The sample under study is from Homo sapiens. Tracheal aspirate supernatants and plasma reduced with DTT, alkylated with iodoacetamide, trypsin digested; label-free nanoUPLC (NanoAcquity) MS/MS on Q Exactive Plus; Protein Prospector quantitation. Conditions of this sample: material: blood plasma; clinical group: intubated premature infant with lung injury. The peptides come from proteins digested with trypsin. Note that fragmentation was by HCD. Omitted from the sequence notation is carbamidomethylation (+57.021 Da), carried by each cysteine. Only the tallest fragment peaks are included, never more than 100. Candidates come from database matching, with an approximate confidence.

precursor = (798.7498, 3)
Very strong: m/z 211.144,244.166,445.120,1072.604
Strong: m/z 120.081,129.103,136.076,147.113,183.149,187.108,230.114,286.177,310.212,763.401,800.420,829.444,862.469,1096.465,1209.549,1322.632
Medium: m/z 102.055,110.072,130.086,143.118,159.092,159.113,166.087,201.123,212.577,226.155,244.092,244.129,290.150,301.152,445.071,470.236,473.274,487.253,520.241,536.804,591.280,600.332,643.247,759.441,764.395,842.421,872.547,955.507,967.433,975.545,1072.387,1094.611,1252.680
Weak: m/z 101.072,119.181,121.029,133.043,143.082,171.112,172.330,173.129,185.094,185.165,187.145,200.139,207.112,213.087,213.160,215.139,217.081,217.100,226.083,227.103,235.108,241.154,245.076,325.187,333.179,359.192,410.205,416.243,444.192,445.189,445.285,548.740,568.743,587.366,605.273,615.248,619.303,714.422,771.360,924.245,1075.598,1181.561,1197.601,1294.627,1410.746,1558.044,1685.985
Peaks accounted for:
mz,ion
147.113,y1 +K
244.166,y2 +P
359.192,y3 +D
487.253,y4 +Q
244.129,y4^2
600.332,y5 +I
763.401,y6 +Y
862.469,y7 +V
975.545,y8 +L
1072.604,y9 +P
536.804,y9^2
714.422,y12^2 +ELI
1075.598,y18^2
245.076,b2 +DE
643.247,b5 +NFH
967.433,b8 +PLN
1096.465,b9 +E
548.740,b9^2
1209.549,b10 +L
605.273,b10^2
1322.632,b11 +I
129.103,y1-H2O
130.086,y1-NH3
226.155,y2-H2O
217.081,a2
615.248,a5
1181.561,a10
183.149,int(PL-CO)
185.094,int(DP-CO)
185.165,int(LV-CO)
211.144,int(PL)
213.087,int(DP)
213.160,int(LV)
226.083,int(EN-H2O)
244.092,int(EN)
310.212,int(PLV)
325.187,int(PLN)
473.274,int(PLVY)
520.241,int(YIQD)
101.072,imm(Q)
102.055,imm(E)
110.072,imm(H)
120.081,imm(F)
136.076,imm(Y)
First choice: DENFHPLNELIPLVYIQDPK
Confidence: 0.99
Calculated monoisotopic mass: 2393.2267 Da
Precursor error: +0.4 ppm
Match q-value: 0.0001
Protein match: Alpha-2-macroglobulin (A2M, P01023)
Species: Homo sapiens
Observed mass: 2393.228 Da
Cleavage: one end was not made by the enzyme